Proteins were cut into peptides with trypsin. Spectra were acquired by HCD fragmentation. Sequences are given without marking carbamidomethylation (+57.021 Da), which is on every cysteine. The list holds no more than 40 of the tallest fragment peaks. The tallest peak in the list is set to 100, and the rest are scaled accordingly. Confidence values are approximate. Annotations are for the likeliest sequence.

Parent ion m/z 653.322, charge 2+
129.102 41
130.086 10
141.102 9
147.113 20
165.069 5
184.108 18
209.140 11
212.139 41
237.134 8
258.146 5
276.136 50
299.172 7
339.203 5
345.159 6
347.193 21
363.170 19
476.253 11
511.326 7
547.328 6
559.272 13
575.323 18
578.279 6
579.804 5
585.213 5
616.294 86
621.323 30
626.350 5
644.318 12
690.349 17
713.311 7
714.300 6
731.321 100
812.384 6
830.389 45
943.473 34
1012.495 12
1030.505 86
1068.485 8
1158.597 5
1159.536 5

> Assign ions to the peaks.
y1 147.11, y3 347.19, y5 559.27, y6 616.29, y7 731.32, y8 830.39, y9 943.47, y11 1158.60, y11++ 579.80, b2 276.14, b3 363.17, b4 476.25, b5 575.32, b6 690.35, b11 1159.54, y1-H2O 129.10, y1-NH3 130.09, y2-H2O 258.15, y7-H2O 713.31, y7-NH3 714.30, y8-H2O 812.38, b2-CH4SO 212.14, b3-CH4SO 299.17, b3-H2O 345.16, b5-CH4SO 511.33, b6-CH4SO 626.35, a5 547.33, precursor-CH4SO++ 621.32, precursor-H2O++ 644.32

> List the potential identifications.
M(+15.99)KSLVN(+0.98)GPDAEK, probability 0.99

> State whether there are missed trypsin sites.
1, namely after K2.